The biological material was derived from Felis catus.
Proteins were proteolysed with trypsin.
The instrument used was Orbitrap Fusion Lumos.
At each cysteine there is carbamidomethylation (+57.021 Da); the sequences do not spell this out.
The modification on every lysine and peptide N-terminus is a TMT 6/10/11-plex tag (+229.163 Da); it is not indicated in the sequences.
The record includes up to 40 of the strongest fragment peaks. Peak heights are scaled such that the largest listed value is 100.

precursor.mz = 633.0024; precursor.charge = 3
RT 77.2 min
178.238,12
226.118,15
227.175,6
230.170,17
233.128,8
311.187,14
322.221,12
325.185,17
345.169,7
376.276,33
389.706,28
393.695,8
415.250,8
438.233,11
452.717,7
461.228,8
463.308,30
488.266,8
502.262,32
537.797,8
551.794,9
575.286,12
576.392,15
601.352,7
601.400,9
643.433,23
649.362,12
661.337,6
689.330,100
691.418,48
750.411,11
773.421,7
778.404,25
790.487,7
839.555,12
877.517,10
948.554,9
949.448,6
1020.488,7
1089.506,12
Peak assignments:
mz,ion
376.276,y_1
463.308,y_2
576.392,y_3
691.418,y_4
790.487,y_5
877.517,y_6
948.554,y_7
575.286,b_3
689.330,b_4
949.448,b_6
1020.488,b_7
1089.506,b_8-H2O
661.337,a_4
230.170,intact tag
Top hit: SEENPYASVDLSK - 0.99
Calculated monoisotopic mass: 1895.9882 Da | Precursor mass error: -1.5 ppm | Intensity explained: 49% | Cleavages seen: 9 of 12 | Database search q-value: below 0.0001 | Organism: Felis catus | Observed mass: 1895.985 Da | Order not shown by the fragments: S1-E3, P5-Y6